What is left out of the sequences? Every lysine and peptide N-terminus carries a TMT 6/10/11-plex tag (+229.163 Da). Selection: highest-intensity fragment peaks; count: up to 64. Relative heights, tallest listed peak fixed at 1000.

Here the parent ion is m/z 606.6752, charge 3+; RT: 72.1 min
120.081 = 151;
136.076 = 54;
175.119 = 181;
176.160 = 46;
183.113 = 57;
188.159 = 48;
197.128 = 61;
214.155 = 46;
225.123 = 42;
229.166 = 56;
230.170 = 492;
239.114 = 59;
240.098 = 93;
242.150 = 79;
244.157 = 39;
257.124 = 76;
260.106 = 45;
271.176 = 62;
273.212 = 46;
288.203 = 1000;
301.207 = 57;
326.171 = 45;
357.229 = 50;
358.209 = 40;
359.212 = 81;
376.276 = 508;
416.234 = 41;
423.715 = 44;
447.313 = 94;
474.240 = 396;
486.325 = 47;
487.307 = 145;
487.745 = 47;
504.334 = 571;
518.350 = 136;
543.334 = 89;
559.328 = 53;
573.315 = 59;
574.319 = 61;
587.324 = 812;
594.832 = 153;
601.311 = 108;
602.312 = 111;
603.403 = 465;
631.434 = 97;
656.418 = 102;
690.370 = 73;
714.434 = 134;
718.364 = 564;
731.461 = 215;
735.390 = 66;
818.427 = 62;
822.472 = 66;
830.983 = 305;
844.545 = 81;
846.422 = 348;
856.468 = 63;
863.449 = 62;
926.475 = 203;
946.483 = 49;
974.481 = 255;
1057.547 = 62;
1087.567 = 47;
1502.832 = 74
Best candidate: EDLMQQLQVQK, secure, 99%
Modified residues: only the fixed ones
Calculated monoisotopic mass: 1817.0123 Da
Species: Equus caballus
Observed mass: 1817.004 Da
Order not shown by the fragments: none
Fragment matches:
120.081 = 151 <n/a>;
136.076 = 54 <n/a>;
175.119 = 181 <n/a>;
176.160 = 46 <n/a>;
183.113 = 57 <n/a>;
188.159 = 48 <n/a>;
197.128 = 61 <n/a>;
214.155 = 46 <int(QL-CO)>;
225.123 = 42 <n/a>;
229.166 = 56 <n/a>;
230.170 = 492 <intact tag>;
239.114 = 59 <n/a>;
240.098 = 93 <n/a>;
242.150 = 79 <int(QL)>;
244.157 = 39 <y2-NH3^2>;
257.124 = 76 <int(QQ)>;
260.106 = 45 <int(MQ)>;
271.176 = 62 <n/a>;
273.212 = 46 <n/a>;
288.203 = 1000 <n/a>;
301.207 = 57 <n/a>;
326.171 = 45 <n/a>;
357.229 = 50 <n/a>;
358.209 = 40 <n/a>;
359.212 = 81 <b1>;
376.276 = 508 <y1>;
416.234 = 41 <n/a>;
423.715 = 44 <n/a>;
447.313 = 94 <n/a>;
474.240 = 396 <b2>;
486.325 = 47 <y2-H2O>;
487.307 = 145 <y2-NH3>;
487.745 = 47 <n/a>;
504.334 = 571 <y2>;
518.350 = 136 <n/a>;
543.334 = 89 <n/a>;
559.328 = 53 <a3>;
573.315 = 59 <n/a>;
574.319 = 61 <n/a>;
587.324 = 812 <b3>;
594.832 = 153 <n/a>;
601.311 = 108 <n/a>;
602.312 = 111 <n/a>;
603.403 = 465 <y3>;
631.434 = 97 <n/a>;
656.418 = 102 <n/a>;
690.370 = 73 <a4>;
714.434 = 134 <y4-NH3>;
718.364 = 564 <b4>;
731.461 = 215 <y4>;
735.390 = 66 <n/a>;
818.427 = 62 <a5>;
822.472 = 66 <n/a>;
830.983 = 305 <n/a>;
844.545 = 81 <y5>;
846.422 = 348 <b5>;
856.468 = 63 <n/a>;
863.449 = 62 <n/a>;
926.475 = 203 <n/a>;
946.483 = 49 <a6>;
974.481 = 255 <b6>;
1057.547 = 62 <n/a>;
1087.567 = 47 <b7>;
1502.832 = 74 <n/a>

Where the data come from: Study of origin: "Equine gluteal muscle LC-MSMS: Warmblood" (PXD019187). Sample: Equus caballus. Sample details: strain: Warmblood; material: gluteus medius muscle; mixed groups: myofibrillar myopathy and control horses in one TMT10 set; extract: RIPA buffer protein extract, tryptic peptides. Enzyme used for proteolysis: trypsin. Mass spectrometer: Q Exactive HF.